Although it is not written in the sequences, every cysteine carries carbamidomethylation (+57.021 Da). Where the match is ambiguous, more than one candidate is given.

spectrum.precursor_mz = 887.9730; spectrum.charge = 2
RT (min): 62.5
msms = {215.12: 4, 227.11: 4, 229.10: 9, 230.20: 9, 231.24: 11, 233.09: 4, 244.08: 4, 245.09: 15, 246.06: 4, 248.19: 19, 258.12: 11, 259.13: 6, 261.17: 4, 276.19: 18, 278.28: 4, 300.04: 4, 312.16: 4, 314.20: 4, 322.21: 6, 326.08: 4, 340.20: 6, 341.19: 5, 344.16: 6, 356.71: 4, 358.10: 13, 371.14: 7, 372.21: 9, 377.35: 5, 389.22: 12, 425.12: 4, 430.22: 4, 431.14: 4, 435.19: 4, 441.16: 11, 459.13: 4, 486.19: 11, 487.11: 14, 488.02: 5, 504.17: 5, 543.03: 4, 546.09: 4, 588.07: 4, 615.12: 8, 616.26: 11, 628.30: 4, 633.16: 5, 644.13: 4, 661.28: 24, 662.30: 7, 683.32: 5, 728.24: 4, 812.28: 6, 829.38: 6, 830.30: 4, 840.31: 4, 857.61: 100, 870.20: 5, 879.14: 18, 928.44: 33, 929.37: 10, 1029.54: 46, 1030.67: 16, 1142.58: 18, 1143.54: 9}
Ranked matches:
1) QFLDELTAPVPELFR [0.99]
Theoretical neutral mass: 1773.9301 Da | Intensity explained: 68% | Bonds covered: 10 of 14 | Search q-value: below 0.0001 | Species: Bacillus subtilis | Precursor neutral mass: 1773.931 Da
Ion assignments: 248.19 a2, 258.12 b2-H2O, 276.19 b2, 322.21 y2, 371.14 b3-H2O, 372.21 b3-NH3, 389.22 b3, 435.19 y3, 486.19 b4-H2O, 487.11 b4-NH3, 488.02 b4-NH3 iso1, 504.17 b4, 615.12 b5-H2O, 616.26 b5-NH3, 633.16 b5, 661.28 y5, 662.30 y5 iso1, 728.24 b6-H2O, 829.38 b7-H2O, 857.61 y7, 879.14 precursor-H2O^2, 928.44 y8, 929.37 y8 iso1, 1029.54 y9, 1030.67 y9 iso1, 1142.58 y10, 1143.54 y10 iso1

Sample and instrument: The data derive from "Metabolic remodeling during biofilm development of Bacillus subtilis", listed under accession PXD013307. The sample originates from Bacillus subtilis subsp. subtilis NCIB 3610 = ATCC 6051 = DSM 10. Experimental condition: strain: NCIB 3610; material: pellicle biofilm cells; time: 28 h. The digest was prepared with trypsin. Note that fragmentation was by HCD. MS2 resolution: low (0.5 m/z tolerance).